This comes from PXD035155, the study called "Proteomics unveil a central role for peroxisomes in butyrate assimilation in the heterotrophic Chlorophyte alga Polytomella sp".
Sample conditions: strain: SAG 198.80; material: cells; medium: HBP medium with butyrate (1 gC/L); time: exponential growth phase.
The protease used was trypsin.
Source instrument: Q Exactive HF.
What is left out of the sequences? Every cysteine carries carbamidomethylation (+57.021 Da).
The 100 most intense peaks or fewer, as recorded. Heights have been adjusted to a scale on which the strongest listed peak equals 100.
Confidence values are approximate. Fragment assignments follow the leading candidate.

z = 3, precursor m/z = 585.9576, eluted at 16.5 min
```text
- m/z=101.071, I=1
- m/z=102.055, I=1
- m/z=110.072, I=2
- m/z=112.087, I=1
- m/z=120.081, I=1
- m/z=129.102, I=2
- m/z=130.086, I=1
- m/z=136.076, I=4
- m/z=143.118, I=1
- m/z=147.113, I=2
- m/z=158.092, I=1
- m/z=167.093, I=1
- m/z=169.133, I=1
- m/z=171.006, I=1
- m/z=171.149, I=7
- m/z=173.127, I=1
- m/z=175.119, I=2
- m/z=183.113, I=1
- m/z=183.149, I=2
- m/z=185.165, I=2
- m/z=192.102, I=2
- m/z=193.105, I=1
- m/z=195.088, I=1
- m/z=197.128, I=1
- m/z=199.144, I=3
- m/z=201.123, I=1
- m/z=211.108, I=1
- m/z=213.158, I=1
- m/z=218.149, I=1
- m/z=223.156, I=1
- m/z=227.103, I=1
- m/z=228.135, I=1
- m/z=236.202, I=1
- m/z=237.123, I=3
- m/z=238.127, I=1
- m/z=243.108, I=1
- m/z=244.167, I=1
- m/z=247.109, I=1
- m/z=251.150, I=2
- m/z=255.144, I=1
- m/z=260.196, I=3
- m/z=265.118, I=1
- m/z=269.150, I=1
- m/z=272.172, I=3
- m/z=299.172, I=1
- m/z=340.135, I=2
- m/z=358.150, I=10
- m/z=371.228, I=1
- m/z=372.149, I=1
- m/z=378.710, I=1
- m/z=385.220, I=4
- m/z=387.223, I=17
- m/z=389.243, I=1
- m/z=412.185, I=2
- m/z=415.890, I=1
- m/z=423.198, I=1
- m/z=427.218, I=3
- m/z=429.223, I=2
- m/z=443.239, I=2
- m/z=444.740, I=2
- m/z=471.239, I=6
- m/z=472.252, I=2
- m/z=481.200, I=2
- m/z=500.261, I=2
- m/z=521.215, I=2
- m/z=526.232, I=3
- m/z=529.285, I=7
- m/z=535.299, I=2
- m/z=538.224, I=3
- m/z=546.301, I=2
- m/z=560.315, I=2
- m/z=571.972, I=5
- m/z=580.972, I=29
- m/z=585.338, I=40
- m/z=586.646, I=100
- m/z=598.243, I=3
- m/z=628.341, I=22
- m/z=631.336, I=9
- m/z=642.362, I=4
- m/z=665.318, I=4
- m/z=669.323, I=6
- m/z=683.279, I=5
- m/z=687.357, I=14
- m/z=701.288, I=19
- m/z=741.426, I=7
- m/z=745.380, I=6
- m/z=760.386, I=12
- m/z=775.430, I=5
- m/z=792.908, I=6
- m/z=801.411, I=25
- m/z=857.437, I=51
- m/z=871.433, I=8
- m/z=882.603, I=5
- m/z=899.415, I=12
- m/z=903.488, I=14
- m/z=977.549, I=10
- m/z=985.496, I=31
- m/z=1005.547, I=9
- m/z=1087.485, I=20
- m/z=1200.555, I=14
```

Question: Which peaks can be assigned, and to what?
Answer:
  101.071 imm(Q)
  102.055 imm(E)
  110.072 imm(H)
  129.102 y1-H2O
  130.086 y1-NH3
  136.076 imm(Y)
  147.113 y1
  171.149 a2
  199.144 b2
  260.196 y2
  358.150 internal YGH
  371.228 y3-H2O
  372.149 internal ENQ
  389.243 y3
  423.198 internal GHLD
  429.223 y7^2+
  481.200 internal HLDD
  500.261 y4-NH3
  598.243 internal PENQE
  631.336 y5
  669.323 y11^2+
  760.386 y6
  857.437 y7
  871.433 a8
  899.415 b8
  1087.485 y9
  1200.555 y10

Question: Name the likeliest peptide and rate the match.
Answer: VVYGHLDDPENQELK
Est. probability: 99%

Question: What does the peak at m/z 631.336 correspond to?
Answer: The ion observed at m/z 631.336 is y5. It represents the last 5 residues (NQELK), charge 1+.

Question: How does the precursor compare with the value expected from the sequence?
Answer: Theoretical m/z = 585.9565, thus error = +2.0 ppm.

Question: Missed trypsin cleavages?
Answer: Missed sites: 0.